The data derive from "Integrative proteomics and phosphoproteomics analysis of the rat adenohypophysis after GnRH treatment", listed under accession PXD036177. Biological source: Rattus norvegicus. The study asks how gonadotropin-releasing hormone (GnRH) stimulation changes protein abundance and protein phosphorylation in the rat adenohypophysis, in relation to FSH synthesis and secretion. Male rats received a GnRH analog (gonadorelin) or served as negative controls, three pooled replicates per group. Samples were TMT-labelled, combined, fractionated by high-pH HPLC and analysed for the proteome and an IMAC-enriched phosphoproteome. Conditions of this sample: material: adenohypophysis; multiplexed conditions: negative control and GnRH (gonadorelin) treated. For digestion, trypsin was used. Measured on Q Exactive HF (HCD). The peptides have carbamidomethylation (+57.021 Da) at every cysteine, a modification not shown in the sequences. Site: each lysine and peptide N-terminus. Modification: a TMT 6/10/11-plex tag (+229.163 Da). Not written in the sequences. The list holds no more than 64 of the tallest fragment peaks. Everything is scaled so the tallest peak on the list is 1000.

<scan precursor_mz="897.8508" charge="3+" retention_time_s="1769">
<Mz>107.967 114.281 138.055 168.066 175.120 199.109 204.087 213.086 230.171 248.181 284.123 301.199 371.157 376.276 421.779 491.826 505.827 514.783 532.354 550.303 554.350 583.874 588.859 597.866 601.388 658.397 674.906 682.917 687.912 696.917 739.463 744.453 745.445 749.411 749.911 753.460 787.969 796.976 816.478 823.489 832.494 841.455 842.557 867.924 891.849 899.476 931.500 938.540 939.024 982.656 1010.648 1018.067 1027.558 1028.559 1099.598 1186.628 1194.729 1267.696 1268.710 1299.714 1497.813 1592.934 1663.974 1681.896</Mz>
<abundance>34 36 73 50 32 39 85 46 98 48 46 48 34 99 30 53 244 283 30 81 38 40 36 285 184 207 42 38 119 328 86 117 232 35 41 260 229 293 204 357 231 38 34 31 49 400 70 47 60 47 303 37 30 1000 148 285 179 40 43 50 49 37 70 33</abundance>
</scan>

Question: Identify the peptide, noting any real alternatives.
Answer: AKPSPAPSPTISAPDASGPQK
Reliability: 0.99

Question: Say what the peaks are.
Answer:
y1: 376.276
y3: 601.388
y3^2: 301.199
y5: 745.445
y6: 816.478
y7: 931.500
y8: 1028.559
y8^2: 514.783
y9: 1099.598
y9^2: 550.303
y10: 1186.628
y11: 1299.714
y13: 1497.813
y13^2: 749.411
y15: 1681.896
y15^2: 841.455
b4: 842.557
b4^2: 421.779
b6: 1010.648
b6^2: 505.827
b7^2: 554.350
b8: 1194.729
b8^2: 597.866
b10^2: 696.917
b11^2: 753.460
b12: 1592.934
b12^2: 796.976
b13: 1663.974
b13^2: 832.494
b15^2: 938.540
b8-H2O^2: 588.859
b10-H2O^2: 687.912
b11-H2O^2: 744.453
b12-H2O^2: 787.969
b13-H2O^2: 823.489
prec-H2O^3: 891.849
int PT: 199.109
int PD: 213.086
int APD: 284.123
int SAPD: 371.157
intact tag: 230.171
y13^2 M+1: 749.911

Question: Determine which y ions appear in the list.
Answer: y1, y3, y5, y6, y7, y8, y9, y10, y11, y13 and y15.

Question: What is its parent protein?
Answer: Peroxisomal biogenesis factor 19 (Pex19, Q9QYU1), residues 32 to 52 (not unique: other genes encoding it, 2).